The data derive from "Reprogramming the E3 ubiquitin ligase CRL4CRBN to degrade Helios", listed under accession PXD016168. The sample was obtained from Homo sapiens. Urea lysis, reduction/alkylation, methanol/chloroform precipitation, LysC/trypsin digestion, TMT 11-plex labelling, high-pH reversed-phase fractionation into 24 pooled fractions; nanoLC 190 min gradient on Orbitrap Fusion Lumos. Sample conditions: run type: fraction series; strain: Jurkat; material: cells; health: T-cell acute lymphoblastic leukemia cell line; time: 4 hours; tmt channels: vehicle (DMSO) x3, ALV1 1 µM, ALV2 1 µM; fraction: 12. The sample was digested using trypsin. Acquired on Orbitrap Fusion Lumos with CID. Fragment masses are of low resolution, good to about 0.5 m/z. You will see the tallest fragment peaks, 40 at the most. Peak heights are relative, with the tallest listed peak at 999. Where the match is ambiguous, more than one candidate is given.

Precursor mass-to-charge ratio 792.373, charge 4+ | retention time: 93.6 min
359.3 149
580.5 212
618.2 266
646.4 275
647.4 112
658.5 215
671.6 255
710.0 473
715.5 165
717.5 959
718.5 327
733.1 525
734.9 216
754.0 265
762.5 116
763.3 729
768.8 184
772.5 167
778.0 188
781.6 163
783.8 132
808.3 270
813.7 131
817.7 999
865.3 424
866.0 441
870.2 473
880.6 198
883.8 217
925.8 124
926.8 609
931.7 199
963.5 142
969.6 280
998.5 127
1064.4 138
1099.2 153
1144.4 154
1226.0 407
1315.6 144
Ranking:
1. [TMT6plex]-ENHYRPPGSPTC[Carbamidomethyl]LLC[Carbamidomethyl]DC[Carbamidomethyl]YPTGSLSR | 0.99
PTMs: a TMT 6/10/11-plex tag on the N-terminus, carbamidomethylation on C12, carbamidomethylation on C15 and carbamidomethylation on C17
Molecular formula: C131[13C]4H209N38[15N]O43S3
Monoisotopic mass: 3165.4633 Da
Matched intensity: 63%
Bonds covered: 9 of 24
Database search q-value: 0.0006
Source protein: Cadherin EGF LAG seven-pass G-type receptor 2 (CELSR2, Q9HCU4)
Residues: 1910-1934
Taxon: Homo sapiens
Residues the ladder does not order: E1-C12, P19-T20, G21-S22, L23-R25
Annotated peaks: 817.7 b18+++; 717.5 y7; 763.3 b17+++; 926.8 b14++; 710.0 b16+++; 870.2 b13++; 1226.0 b18++; 718.5 y7 iso1; 618.2 b14+++; 671.6 b15+++; 883.8 b20+++; 658.5 y11++; 580.5 b13+++; 931.7 b22+++; 880.6 y8; 1144.4 b17++; 359.3 b1 or y7++; 1315.6 y11; 1064.4 b16++; 813.7 b12++; 762.5 y13-H2O++